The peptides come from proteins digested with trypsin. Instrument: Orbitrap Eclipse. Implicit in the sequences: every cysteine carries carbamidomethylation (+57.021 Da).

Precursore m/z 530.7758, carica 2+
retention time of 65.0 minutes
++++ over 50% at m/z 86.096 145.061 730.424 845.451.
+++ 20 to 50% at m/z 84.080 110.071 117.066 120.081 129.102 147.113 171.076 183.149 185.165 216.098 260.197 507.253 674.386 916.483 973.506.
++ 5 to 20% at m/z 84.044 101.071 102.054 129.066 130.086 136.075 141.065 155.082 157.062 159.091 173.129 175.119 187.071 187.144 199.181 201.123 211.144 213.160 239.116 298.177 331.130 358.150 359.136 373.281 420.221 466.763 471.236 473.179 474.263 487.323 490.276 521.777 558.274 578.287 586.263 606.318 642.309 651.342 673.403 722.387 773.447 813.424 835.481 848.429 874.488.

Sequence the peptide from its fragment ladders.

For the precursor at m/z 530.7758 in charge state 2+, the neutral mass is 1059.537 Da.

Start at 19.018 (water plus a proton) and follow the y series from the C-terminus:
y1 147.113: +128.095 = K
y2 260.197: +113.084 = L/I
y3 373.281: +113.084 = L/I
y4 487.323: +114.042 = N
y5 673.403: +186.080 = W
y6 730.424: +57.021 = G
y7 845.451: +115.027 = D
y8 916.483: +71.032 = A
y9 973.506: +57.023 = G
Taking the last y ion from MH+ leaves 87.04 = S

Starting from a proton (1.007), the b series reads from the N-terminus:
b2 145.061: +144.054 = tentatively G + S, order unknown
b3 216.098: +71.037 = A

The matching peptide is SGADGWNLLK; 1059.535 Da is its calculated mass. The mass differences alone cannot distinguish L from I.

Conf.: confident
Peak labels: Imm-K-NH3 = 84.080; Imm-L/I = 86.096; int. GA-CO = 101.071; a2 = 117.066; int. GA = 129.066; y1-H2O = 129.102; y1-NH3 = 130.086; b2 = 145.061; y1 = 147.113; Imm-W = 159.091; int. AD = 187.071; b3 = 216.098; y2 = 260.197; int. GWN = 358.150; int. DGW = 359.136; y3 = 373.281; int. GWNL = 471.236; int. DGWN = 473.179; y4 = 487.323; y5 = 673.403; y6 = 730.424; y7 = 845.451; y8 = 916.483; y9 = 973.506